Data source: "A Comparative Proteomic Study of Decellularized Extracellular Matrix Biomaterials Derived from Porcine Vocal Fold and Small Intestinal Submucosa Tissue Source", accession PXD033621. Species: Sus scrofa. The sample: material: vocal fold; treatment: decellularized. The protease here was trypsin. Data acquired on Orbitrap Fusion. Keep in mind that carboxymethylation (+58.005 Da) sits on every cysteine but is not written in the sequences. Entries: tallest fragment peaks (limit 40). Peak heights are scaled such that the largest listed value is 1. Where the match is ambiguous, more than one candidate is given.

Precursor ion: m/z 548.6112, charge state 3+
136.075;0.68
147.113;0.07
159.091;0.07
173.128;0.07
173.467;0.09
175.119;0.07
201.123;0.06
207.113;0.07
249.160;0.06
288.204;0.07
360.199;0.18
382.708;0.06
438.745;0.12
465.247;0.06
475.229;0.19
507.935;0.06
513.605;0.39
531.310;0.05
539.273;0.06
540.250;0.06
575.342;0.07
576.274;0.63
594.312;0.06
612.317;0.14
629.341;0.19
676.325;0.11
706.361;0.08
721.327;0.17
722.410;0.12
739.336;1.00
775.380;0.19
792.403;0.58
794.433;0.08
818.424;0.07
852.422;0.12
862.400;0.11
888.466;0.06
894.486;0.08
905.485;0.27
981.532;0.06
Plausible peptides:
* KLWSNYLYTDNAR: near certain
Modifications: none | Neutral mass: 1642.812 Da | Residues the ladder does not order: K1-N5, N11-A12
Assignments:
mz,ion
175.119,y1
360.199,y3
475.229,y4
576.274,y5
739.336,y6
852.422,y7
629.341,b5
792.403,b6
905.485,b7
721.327,y6-H2O
612.317,b5-NH3
775.380,b6-NH3
888.466,b7-NH3
136.075,Imm-Y
159.091,Imm-W